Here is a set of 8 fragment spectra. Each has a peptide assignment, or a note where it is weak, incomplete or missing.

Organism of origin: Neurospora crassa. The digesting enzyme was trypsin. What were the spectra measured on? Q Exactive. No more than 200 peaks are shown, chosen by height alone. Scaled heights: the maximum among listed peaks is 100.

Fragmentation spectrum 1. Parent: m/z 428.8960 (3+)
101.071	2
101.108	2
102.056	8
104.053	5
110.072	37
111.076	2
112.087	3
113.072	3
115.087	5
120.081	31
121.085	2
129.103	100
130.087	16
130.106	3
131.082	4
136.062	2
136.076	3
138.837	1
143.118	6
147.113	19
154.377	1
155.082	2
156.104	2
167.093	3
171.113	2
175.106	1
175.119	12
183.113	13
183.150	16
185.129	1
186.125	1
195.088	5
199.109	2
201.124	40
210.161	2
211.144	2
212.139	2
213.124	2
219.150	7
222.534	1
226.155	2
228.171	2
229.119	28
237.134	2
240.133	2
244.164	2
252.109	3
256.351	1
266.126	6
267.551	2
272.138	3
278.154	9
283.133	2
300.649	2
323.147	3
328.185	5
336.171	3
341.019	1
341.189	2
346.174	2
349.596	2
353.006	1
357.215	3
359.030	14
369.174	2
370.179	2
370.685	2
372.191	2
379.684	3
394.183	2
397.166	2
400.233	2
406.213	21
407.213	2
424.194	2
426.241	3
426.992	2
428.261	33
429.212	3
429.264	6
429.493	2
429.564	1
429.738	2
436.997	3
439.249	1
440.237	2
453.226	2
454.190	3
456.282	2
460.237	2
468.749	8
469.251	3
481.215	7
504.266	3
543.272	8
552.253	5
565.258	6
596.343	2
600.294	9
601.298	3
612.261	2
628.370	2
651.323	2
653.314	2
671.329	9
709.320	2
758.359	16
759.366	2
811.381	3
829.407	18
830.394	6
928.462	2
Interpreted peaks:
101.108: a1
102.056: Imm-E
104.053: Imm-M
110.072: Imm-H
111.076: Imm-H M+1
129.103: y1-18
130.087: y1-17
130.106: y1-18 M+1
147.113: y1
210.161: b2-18
211.144: b2-17
228.171: b2
252.109: int GHG
266.126: int AGH
272.138: y5^2
278.154: y2
300.649: y6^2
323.147: int AGHG
328.185: int VEV
336.171: y7^2
357.215: b3
379.684: y8^2
397.166: int HGAM
406.213: y4
407.213: y4 M+1
440.237: b9^2
456.282: b4
460.237: b10-17^2
468.749: b10^2
469.251: b10^2 M+1
504.266: b11^2
543.272: y5
596.343: b6-18
600.294: y6
601.298: y6 M+1
671.329: y7
758.359: y8
759.366: y8 M+1
811.381: y9-18
829.407: y9
928.462: y10
Possible peptides: {"KVEVASAGHGAMK": "firm, 99%"}

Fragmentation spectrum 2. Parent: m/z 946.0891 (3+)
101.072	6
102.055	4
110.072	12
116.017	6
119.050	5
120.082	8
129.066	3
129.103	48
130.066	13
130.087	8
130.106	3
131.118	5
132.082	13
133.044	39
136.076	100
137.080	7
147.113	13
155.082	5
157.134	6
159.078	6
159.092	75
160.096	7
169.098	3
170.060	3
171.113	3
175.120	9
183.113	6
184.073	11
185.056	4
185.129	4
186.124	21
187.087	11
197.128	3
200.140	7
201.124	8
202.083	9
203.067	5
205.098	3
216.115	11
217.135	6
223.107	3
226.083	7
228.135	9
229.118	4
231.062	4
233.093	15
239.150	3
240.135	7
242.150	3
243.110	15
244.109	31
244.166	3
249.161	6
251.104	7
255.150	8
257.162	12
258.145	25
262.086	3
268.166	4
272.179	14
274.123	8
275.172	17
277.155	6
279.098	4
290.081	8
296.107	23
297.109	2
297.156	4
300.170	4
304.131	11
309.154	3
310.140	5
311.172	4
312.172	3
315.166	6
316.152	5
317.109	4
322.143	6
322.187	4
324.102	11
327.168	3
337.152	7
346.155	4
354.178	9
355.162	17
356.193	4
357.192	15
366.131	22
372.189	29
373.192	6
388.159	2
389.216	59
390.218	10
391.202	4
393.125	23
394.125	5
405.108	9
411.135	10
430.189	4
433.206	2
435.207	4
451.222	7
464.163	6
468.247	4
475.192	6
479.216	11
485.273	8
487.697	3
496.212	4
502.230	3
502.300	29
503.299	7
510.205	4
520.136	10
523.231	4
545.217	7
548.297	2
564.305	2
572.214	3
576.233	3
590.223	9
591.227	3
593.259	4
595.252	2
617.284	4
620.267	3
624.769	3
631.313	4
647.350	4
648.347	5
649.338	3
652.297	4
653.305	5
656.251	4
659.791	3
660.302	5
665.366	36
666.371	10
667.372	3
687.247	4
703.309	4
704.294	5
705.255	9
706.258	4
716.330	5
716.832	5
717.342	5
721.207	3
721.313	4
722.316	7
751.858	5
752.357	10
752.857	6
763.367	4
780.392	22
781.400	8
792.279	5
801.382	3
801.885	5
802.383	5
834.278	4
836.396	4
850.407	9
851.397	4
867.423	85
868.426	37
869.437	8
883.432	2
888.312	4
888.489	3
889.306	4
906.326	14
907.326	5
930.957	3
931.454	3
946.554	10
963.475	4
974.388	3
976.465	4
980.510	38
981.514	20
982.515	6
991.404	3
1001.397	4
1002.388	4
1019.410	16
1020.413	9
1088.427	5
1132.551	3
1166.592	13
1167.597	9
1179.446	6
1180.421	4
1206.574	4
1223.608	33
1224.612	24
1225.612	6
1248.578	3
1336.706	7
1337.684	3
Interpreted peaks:
101.072: Imm-Q
102.055: Imm-E
129.103: y1-18
130.087: y1-17
130.106: y1-18 M+1
133.044: Imm-C(cam)
136.076: Imm-Y
137.080: Imm-Y M+1
147.113: y1
157.134: int AL-28
159.078: int SA
159.092: Imm-W
160.096: Imm-W M+1
169.098: b2-17
171.113: int LG
183.113: int IS-18
184.073: int SN-18
185.056: int DS-18
185.129: int AL
186.124: b2
200.140: int NL-28
201.124: int IS
202.083: int SN
203.067: int DS
216.115: int GW-28
223.107: int YS-28
228.135: int NL
231.062: int DD
233.093: int YS-18
242.150: int ALG
243.110: int NQ
244.109: int GW
249.161: int YL-28
251.104: int YS
257.162: y2-18
258.145: y2-17
262.086: int C[Carbamidomethyl]E-28
272.179: int WI-28
274.123: int LC[Carbamidomethyl]
275.172: y2
277.155: int YL
279.098: int DY
290.081: int C[Carbamidomethyl]E
296.107: int C[Carbamidomethyl]Y-28
297.109: int C[Carbamidomethyl]Y-28 M+1
297.156: int SNL-18
300.170: int WI
304.131: int YSA-18
315.166: int SNL
316.152: int ISD
317.109: int DSN
322.143: int YSA
324.102: int C[Carbamidomethyl]Y
346.155: b3
356.193: int LNQ
357.192: int LGW
366.131: int SDY
372.189: y3-17
373.192: y3-17 M+1
389.216: y3
390.218: y3 M+1
393.125: int C[Carbamidomethyl]YS-18
394.125: int C[Carbamidomethyl]YS-18 M+1
405.108: int C[Carbamidomethyl]ED
411.135: int C[Carbamidomethyl]YS
475.192: b4
479.216: int ISDY
485.273: y4-17
502.230: int WISD
502.300: y4
503.299: y4 M+1
510.205: b9^2
520.136: int C[Carbamidomethyl]EDD
572.214: b5-18
590.223: b5
591.227: b5 M+1
648.347: y5-17
665.366: y5
666.371: y5 M+1
667.372: y5 M+2
687.247: b6-18
705.255: b6
706.258: b6 M+1
763.367: y6-17
780.392: y6
781.400: y6 M+1
792.279: b7
850.407: y7-17
867.423: y7
868.426: y7 M+1
869.437: y7 M+2
888.312: b8-18
889.306: b8-17
906.326: b8
907.326: b8 M+1
963.475: y8-17
980.510: y8
981.514: y8 M+1
982.515: y8 M+2
1001.397: b9-18
1002.388: b9-17
1019.410: b9
1020.413: b9 M+1
1166.592: y9
1167.597: y9 M+1
1179.446: b10
1206.574: y10-17
1223.608: y10
1224.612: y10 M+1
1225.612: y10 M+2
1336.706: y11
Possible peptides: {"GKC[Carbamidomethyl]EDDSNLC[Carbamidomethyl]YSALGWISDYLNQK": "firm, 98%"}

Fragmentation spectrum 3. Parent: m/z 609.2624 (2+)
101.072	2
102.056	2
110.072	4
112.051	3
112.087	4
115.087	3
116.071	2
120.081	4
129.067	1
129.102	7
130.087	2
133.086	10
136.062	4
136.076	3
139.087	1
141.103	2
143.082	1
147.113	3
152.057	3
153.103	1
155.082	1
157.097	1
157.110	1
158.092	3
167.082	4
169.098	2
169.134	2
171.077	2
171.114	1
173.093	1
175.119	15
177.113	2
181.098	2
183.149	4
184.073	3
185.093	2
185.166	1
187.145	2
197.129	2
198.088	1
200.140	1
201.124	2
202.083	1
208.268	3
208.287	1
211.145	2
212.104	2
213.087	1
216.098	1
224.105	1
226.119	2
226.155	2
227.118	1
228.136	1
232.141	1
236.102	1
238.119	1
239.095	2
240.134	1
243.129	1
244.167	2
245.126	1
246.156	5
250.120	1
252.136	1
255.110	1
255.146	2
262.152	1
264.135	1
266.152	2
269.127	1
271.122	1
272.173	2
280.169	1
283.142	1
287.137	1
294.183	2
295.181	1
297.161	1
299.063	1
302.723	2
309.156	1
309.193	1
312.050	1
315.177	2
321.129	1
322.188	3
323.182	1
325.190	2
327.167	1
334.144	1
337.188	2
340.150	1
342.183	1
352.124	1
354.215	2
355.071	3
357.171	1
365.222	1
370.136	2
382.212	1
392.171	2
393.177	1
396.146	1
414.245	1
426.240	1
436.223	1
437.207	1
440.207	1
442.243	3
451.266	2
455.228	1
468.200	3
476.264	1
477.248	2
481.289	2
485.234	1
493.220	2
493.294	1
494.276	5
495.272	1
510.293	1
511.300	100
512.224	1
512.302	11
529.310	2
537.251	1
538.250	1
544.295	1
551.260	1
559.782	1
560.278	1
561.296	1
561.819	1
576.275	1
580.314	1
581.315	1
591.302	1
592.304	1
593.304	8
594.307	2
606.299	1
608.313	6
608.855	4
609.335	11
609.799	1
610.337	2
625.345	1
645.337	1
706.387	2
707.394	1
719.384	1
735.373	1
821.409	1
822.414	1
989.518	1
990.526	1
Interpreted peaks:
112.087: Imm-R-17
120.081: Imm-F
157.110: y1-18
158.092: y1-17
171.077: b2-98
175.119: y1
245.126: y2-17
262.152: y2
297.161: y5^2
576.275: y5-17
593.304: y5
594.307: y5 M+1
706.387: y6
707.394: y6 M+1
821.409: y7
822.414: y7 M+1
Possible peptides: {"TS[Phospho]GADLPSFSR": "fair, 75%", "T[Phospho]SGADLPSFSR": "speculative, 15%"}
Localization is not certain.

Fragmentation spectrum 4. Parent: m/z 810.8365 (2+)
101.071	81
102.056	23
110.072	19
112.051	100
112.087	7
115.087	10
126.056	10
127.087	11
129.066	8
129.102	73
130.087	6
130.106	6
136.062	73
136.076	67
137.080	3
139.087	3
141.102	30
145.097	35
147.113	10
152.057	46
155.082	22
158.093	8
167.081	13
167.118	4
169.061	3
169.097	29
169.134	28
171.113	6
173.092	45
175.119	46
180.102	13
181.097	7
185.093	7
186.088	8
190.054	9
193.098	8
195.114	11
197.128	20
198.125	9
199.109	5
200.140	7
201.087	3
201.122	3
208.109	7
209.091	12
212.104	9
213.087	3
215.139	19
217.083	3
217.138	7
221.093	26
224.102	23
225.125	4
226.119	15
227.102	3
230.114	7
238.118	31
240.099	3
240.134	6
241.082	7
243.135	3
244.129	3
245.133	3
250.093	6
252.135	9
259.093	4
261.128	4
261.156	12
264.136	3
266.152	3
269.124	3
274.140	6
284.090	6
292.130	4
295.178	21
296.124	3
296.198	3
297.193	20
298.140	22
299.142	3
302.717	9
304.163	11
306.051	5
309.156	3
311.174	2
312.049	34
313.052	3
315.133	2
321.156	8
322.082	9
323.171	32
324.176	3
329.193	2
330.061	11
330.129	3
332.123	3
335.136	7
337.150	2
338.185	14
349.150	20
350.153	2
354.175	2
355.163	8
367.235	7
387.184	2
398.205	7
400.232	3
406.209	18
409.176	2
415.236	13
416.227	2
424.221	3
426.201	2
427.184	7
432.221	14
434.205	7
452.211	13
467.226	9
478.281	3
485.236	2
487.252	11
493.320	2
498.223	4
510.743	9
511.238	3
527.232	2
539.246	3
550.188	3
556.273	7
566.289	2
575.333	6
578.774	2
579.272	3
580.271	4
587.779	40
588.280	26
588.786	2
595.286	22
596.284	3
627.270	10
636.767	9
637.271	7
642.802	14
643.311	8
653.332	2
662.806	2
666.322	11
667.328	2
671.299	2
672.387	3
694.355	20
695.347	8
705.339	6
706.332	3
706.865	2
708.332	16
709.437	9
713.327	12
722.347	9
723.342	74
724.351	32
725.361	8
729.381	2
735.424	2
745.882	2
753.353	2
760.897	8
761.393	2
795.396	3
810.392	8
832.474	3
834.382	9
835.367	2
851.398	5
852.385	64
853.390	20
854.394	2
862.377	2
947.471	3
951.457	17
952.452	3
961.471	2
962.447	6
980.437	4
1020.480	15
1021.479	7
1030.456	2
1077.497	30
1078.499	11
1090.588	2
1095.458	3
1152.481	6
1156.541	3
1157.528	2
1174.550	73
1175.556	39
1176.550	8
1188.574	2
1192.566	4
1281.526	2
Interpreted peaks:
101.071: Imm-Q
102.056: Imm-E
112.087: Imm-R-17
136.076: Imm-Y
137.080: Imm-Y M+1
158.093: y1-17
175.119: y1
193.098: a2
221.093: b2
292.130: int GAY
304.163: y2
321.156: a3
322.082: int PGS[Phospho]
332.123: b3-17
349.150: b3
350.153: b3 M+1
432.221: y3
467.226: y8-18^2
510.743: y9-98^2
539.246: y10-98^2
550.188: int PGS[Phospho]VE
587.779: y11-98^2
588.280: y11-98^2 M+1
588.786: y11-98^2 M+2
595.286: y4
596.284: y4 M+1
636.767: y11^2
637.271: y11^2 M+1
666.322: y5
667.328: y5 M+1
705.339: y6-18
723.342: y6
724.351: y6 M+1
725.361: y6 M+2
834.382: y7-18
835.367: y7-17
852.385: y7
853.390: y7 M+1
854.394: y7 M+2
951.457: y8
952.452: y8 M+1
1020.480: y9-98
1021.479: y9-98 M+1
1077.497: y10-98
1078.499: y10-98 M+1
1174.550: y11-98
1175.556: y11-98 M+1
1176.550: y11-98 M+2
Possible peptides: {"YGQPGS[Phospho]VEGAYQER": "firm, 99%"}

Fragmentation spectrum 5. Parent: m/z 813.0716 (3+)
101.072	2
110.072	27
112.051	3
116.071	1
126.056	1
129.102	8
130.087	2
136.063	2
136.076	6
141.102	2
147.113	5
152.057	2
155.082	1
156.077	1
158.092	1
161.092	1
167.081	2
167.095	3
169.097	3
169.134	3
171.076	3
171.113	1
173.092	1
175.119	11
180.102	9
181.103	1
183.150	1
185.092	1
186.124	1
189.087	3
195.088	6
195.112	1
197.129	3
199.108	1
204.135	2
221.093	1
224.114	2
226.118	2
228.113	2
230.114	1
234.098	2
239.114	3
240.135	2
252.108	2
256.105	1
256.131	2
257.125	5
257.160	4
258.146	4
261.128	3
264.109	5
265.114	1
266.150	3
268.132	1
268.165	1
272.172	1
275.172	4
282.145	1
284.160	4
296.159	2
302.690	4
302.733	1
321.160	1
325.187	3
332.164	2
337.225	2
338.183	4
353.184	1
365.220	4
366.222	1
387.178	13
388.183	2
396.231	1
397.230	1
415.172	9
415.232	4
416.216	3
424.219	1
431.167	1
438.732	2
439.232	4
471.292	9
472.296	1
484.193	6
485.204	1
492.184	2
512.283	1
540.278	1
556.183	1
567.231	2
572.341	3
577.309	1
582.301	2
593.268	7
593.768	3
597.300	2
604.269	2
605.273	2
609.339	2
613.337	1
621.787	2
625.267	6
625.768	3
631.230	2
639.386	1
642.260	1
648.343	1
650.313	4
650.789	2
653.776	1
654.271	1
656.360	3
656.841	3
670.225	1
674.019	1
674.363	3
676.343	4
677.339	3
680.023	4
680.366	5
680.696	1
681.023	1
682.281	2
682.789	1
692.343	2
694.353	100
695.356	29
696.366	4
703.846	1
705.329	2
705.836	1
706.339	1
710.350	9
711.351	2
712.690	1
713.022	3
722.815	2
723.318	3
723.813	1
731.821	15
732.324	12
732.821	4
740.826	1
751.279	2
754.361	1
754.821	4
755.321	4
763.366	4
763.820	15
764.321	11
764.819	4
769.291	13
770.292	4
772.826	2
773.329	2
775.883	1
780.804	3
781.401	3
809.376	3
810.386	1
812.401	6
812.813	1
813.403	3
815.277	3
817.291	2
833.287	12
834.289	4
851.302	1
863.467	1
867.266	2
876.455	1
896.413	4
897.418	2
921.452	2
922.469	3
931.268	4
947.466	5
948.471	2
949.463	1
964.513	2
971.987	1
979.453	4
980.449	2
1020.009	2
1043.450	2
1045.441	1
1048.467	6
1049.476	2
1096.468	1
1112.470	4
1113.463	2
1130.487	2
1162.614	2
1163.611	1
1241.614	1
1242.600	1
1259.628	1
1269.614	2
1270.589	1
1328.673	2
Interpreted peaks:
101.072: Imm-Q
129.102: y1-18
130.087: y1-17
136.076: Imm-Y
147.113: y1
161.092: a2
171.076: b2-18
189.087: b2
257.160: y2-18
258.146: y2-17
275.172: y2
284.160: b3-18
471.292: y4
472.296: y4 M+1
572.341: y5
705.329: y12-17^2
705.836: y12-17^2 M+1
706.339: y12-17^2 M+2
712.690: y20^3
863.467: y7
964.513: y8
1162.614: y10
1163.611: y10 M+1
Possible peptides: {"TSLPPASAGKTPS[Phospho]PTTYQTPVQK": "tentative, 50%", "TSLPPASAGKT[Phospho]PSPTTYQTPVQK": "speculative, 30%", "TS[Phospho]LPPASAGKTPSPTTYQTPVQK": "speculative, 5%"}
Localization is not certain.

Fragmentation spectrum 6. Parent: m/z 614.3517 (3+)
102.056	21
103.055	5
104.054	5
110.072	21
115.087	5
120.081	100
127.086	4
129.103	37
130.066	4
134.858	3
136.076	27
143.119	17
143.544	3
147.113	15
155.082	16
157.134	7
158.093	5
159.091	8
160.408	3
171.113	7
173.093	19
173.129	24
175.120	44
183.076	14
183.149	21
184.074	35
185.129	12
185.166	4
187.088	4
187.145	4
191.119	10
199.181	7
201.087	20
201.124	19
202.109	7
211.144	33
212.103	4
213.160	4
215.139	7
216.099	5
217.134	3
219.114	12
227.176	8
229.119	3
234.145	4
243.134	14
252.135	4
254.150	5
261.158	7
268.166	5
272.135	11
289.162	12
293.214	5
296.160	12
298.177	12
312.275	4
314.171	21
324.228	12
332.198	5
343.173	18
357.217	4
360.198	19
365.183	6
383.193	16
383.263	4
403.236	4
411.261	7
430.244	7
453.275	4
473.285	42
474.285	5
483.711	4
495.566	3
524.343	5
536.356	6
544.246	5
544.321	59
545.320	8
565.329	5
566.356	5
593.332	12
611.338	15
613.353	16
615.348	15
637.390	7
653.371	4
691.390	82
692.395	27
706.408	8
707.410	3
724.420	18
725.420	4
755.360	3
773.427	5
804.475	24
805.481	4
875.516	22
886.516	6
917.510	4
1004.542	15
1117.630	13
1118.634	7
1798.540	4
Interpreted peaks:
102.056: a1
120.081: Imm-F
157.134: int AI-28
158.093: y1-17
173.093: a2
173.129: int IS-28
175.120: y1
183.076: b2-18
183.149: int PL-28
185.129: int AI
191.119: int FA-28
199.181: int LI-28
201.087: b2
201.124: int IS
211.144: int PL
215.139: int LE-28
219.114: int FA
227.176: int LI
243.134: int LE
261.158: int IF
272.135: y2-17
289.162: y2
296.160: b3-18
298.177: int ISP
314.171: b3
324.228: int PLI
332.198: int AIF
343.173: y3-17
360.198: y3
383.193: b4-18
403.236: int AIFA
411.261: int ISPL
473.285: y4
474.285: y4 M+1
544.321: y5
545.320: y5 M+1
566.356: int PLILE
593.332: b6-18
611.338: b6
637.390: int PLILEA
691.390: y6
692.395: y6 M+1
706.408: b7-18
707.410: b7-18 M+1
724.420: b7
725.420: b7 M+1
804.475: y7
805.481: y7 M+1
875.516: y8
1004.542: y9
1117.630: y10
1118.634: y10 M+1
Possible peptides: {"EAISPLILEAIFAIANR": "good, 90%"}

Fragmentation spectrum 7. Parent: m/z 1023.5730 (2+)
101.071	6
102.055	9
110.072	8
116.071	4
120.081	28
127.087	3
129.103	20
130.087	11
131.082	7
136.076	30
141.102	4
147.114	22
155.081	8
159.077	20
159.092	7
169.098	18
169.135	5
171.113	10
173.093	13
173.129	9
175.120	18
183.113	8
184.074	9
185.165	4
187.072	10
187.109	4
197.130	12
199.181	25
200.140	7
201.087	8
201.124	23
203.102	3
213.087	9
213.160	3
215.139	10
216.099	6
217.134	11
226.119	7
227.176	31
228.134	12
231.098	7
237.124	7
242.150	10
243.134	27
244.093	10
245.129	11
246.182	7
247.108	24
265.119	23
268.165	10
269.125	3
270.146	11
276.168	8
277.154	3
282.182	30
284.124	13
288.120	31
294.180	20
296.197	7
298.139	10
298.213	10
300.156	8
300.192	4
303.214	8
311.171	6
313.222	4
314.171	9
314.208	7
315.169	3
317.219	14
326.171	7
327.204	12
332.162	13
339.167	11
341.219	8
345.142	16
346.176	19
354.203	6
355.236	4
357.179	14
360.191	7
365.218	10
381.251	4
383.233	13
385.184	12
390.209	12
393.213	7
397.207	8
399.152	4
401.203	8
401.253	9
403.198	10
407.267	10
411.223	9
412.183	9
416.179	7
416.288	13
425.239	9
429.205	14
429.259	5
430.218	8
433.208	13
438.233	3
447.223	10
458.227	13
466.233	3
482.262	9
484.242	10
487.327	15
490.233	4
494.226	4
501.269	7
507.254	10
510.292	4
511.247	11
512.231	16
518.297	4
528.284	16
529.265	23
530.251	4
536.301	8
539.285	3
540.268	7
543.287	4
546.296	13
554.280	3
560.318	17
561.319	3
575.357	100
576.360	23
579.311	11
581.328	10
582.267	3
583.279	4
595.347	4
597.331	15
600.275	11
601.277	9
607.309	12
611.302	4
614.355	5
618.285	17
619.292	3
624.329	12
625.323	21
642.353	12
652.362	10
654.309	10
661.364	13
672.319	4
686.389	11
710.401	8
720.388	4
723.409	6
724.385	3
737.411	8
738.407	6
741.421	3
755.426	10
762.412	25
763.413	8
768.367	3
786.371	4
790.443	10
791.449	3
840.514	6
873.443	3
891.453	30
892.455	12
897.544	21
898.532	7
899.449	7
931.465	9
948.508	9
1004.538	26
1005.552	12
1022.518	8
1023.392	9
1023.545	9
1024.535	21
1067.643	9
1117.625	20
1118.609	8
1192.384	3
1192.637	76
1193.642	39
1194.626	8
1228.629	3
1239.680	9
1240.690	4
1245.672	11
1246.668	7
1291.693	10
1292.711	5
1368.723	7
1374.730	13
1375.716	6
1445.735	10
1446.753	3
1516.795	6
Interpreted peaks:
101.071: Imm-Q
102.055: Imm-E
120.081: Imm-F
129.103: y1-18
130.087: y1-17
147.114: y1
199.181: a2
227.176: b2
277.154: y2-17
282.182: int PAL
294.180: y2
298.213: b3
327.204: int NLV
332.162: int PFS
339.167: int ENL-18
345.142: int TEN
357.179: int ENL
381.251: b4-18
403.198: int PFSA
407.267: y3
416.179: int ATEN
458.227: int TENL
490.233: int PFSAS
510.292: b5-18
539.285: y10-18^2
575.357: y5
576.360: y5 M+1
614.355: a6
618.285: int PFSASQ
619.292: int PFSASQ M+1
624.329: b6-18
625.323: b6-17
642.353: b6
686.389: y6-17
737.411: b7-18
755.426: b7
790.443: y7
791.449: y7 M+1
948.508: y9
1192.637: y11
1193.642: y11 M+1
1239.680: b12-17
1240.690: b12-17 M+1
1291.693: y12
Possible peptides: {"LLATENLVPFSASQPALFK": "firm, 99%"}

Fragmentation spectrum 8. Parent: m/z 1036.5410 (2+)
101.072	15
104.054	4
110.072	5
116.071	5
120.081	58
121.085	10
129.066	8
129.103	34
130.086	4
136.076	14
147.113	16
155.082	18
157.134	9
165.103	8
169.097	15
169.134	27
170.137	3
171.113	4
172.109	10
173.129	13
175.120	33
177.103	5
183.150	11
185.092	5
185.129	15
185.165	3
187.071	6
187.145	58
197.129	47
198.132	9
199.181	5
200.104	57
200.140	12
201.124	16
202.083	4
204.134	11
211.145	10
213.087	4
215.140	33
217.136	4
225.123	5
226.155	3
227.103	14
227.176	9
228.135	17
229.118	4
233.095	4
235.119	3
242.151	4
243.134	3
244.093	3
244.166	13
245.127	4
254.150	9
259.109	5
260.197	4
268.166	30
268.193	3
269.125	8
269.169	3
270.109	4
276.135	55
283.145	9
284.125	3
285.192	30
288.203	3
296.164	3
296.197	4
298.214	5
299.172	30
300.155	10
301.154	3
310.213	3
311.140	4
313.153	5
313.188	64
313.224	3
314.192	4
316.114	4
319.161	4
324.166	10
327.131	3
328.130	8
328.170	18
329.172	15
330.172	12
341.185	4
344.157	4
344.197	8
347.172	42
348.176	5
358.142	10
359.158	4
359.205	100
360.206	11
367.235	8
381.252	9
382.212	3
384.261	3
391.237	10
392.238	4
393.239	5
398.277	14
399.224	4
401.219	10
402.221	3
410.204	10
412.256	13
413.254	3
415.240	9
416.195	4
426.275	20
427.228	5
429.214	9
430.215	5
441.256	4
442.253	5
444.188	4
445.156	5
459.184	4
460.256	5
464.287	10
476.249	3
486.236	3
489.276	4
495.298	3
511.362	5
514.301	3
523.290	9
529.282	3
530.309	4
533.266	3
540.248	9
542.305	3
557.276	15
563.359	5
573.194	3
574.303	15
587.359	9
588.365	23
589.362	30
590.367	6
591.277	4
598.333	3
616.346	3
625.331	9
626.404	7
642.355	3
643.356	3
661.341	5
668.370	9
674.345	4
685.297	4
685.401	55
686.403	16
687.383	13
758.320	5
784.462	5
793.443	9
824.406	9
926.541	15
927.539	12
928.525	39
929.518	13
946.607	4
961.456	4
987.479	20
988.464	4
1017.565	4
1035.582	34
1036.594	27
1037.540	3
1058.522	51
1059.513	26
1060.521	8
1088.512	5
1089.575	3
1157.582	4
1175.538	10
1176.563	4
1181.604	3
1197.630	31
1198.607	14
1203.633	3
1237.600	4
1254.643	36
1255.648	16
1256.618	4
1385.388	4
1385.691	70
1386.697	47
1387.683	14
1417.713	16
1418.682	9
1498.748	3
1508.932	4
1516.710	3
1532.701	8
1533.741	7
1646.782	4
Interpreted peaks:
101.072: Imm-Q
120.081: Imm-F
121.085: Imm-F M+1
175.120: y1
245.127: y2-17
259.109: b2-17
276.135: b2
299.172: int ALN
313.188: int QAL
314.192: int QAL M+1
347.172: b3
348.176: b3 M+1
359.205: y3
360.206: y3 M+1
399.224: int PIST
412.256: int ALNI
427.228: int QALN
460.256: b4
557.276: b5-17
574.303: b5
674.345: y6
687.383: b6
987.479: y9
1088.512: y10
1385.691: y13
1386.697: y13 M+1
Possible peptides: {"FQALNIPISTPSEISDPSR": "firm, 99%"}